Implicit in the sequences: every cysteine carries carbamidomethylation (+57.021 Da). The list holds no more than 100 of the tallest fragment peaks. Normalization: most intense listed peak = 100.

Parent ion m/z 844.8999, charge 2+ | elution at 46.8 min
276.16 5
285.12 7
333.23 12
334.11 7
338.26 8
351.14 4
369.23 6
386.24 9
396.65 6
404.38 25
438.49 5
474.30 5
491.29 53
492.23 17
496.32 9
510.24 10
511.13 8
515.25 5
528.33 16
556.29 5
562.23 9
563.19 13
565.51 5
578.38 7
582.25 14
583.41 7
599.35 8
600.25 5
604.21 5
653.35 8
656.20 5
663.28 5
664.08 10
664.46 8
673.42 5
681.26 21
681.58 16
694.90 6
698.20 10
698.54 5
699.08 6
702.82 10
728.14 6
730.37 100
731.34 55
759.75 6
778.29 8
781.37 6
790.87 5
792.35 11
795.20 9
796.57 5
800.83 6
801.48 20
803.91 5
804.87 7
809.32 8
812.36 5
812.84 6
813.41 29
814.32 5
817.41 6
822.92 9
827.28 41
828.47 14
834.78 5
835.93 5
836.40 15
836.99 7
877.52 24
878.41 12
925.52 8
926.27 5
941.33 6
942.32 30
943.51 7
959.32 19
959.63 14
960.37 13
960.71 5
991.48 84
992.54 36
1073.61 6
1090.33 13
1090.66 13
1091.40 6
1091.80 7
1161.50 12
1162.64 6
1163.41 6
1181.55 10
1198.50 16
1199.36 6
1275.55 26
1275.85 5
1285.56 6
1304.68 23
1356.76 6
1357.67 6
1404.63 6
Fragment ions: y2 at 276.16, y3 at 333.23, y4 at 404.38, y5 at 491.29, y6 at 562.23, y8 at 730.37, y9 at 877.52, y10 at 991.48, y10(2+) at 496.32, y11 at 1090.66, y12 at 1161.50, y13 at 1275.55, y14 at 1404.63, y14(2+) at 702.82, b3 at 285.12, b5 at 528.33, b6 at 599.35, b7 at 698.20, b8 at 812.36, b9 at 959.32, b12 at 1198.50, b13 at 1285.56, b14 at 1356.76, y5-17 at 474.30, y11-17 at 1073.61, b5-18 at 510.24, b6-17 at 582.25, b7-17 at 681.26, b9-18 at 941.33, b12-17 at 1181.55, a4 or y4-18 at 386.24, y5 13C at 492.23, b6-17 13C at 583.41, y8 13C at 731.34, y9 13C at 878.41, y10 13C at 992.54, y12 13C at 1162.64, b12 13C at 1199.36, b14 13C at 1357.67
Sequence: GNLENAVNM[Oxidation]PAASAGTR
Est. probability: 0.99
PTMs: oxidation on M9
Formula: C67H113N23O26S
Calculated mass: 1687.7948 Da
Precursor error: -5.6 ppm
Explained intensity: 56%
Bond coverage: 12 of 16
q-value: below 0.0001
Source protein: AP-2 complex subunit alpha (AB1Y20_018415, A0AB34JRK4)
Position in protein: 607-623

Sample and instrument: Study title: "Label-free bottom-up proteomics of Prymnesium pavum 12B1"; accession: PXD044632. organism=Prymnesium parvum. Sample conditions: strain: 12B1; material: lyophilized cell pellet; extract: tryptic peptides (urea/SDS lysate). Cleaved with trypsin. Acquisition details: instrument Orbitrap Fusion, fragmentation CID. Fragment m/z values are accurate only to about 0.5.